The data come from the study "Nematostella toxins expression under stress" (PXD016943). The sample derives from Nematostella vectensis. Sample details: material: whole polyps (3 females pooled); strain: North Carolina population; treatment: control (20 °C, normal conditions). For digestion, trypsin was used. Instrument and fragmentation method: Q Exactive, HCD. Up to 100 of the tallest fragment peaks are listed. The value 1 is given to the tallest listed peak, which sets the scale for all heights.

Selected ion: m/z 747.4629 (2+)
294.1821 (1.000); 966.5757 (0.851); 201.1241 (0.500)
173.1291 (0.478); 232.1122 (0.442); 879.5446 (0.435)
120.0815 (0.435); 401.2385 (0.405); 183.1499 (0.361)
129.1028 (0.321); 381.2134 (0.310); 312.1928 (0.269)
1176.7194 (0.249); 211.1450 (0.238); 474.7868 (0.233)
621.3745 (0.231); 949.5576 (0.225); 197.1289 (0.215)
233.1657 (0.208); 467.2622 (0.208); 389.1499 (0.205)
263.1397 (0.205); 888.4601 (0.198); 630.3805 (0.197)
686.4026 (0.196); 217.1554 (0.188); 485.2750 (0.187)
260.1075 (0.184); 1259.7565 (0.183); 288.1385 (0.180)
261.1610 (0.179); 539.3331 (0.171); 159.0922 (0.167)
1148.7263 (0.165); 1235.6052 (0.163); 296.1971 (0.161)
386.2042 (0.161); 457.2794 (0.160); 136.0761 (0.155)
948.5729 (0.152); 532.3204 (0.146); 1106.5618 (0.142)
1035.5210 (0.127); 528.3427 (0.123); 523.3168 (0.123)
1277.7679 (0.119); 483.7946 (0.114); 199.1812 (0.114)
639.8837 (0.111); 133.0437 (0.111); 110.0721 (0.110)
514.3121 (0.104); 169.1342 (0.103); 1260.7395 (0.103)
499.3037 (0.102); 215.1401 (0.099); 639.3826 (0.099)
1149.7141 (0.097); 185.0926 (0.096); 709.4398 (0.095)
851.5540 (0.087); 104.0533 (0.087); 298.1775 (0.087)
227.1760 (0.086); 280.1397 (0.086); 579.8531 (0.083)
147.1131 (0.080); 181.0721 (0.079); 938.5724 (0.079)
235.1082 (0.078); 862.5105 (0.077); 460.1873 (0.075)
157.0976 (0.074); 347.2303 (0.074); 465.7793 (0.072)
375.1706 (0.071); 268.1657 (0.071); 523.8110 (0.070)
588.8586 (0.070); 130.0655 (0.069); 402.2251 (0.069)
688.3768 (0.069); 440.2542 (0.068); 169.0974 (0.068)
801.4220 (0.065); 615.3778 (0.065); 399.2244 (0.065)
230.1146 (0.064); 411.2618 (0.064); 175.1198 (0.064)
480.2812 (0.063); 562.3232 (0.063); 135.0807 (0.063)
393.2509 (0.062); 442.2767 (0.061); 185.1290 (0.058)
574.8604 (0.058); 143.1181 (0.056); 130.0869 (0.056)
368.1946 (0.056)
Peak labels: 217.1554 -> y2 +VV | 528.3427 -> y5 +PIT | 615.3778 -> y6 +S | 230.1146 -> b2 +QT | 499.3037 -> b4 +LR | 709.4398 -> b6 +PI | 879.5446 -> b8 +GI | 966.5757 -> b9 +S | 483.7946 -> b9(2+) | 532.3204 -> b10(2+) +P | 1176.7194 -> b11 +I | 588.8586 -> b11(2+) | 1277.7679 -> b12 +T | 639.3826 -> b12(2+) | 862.5105 -> b8-NH3 | 948.5729 -> b9-H2O | 949.5576 -> b9-NH3 | 474.7868 -> b9-H2O(2+) | 523.3168 -> b10-H2O(2+) | 523.8110 -> b10-NH3(2+) | 579.8531 -> b11-H2O(2+) | 1259.7565 -> b12-H2O | 1260.7395 -> b12-NH3 | 630.3805 -> b12-H2O(2+) | 851.5540 -> a8 | 1148.7263 -> a11 | 268.1657 -> int(PIG) | 294.1821 -> int(PIT-H2O) | 298.1775 -> int(ISP) | 312.1928 -> int(PIT) | 399.2244 -> int(SPIT) | 411.2618 -> int(ISPI) | 639.8837 -> b12(2+) M+1
Call: QTLRPIGISPITVV, probability 0.99
Modifications: none; Molecular formula: C68H120N18O19; Monoisotopic mass: 1492.8977 Da; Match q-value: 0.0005; Protein's organism: Nematostella vectensis; Measured neutral mass: 1492.911 Da; Cleavage: one end was not made by the enzyme; Stretches of unproven order: Q1-T2, L3-R4, P5-I6, G7-I8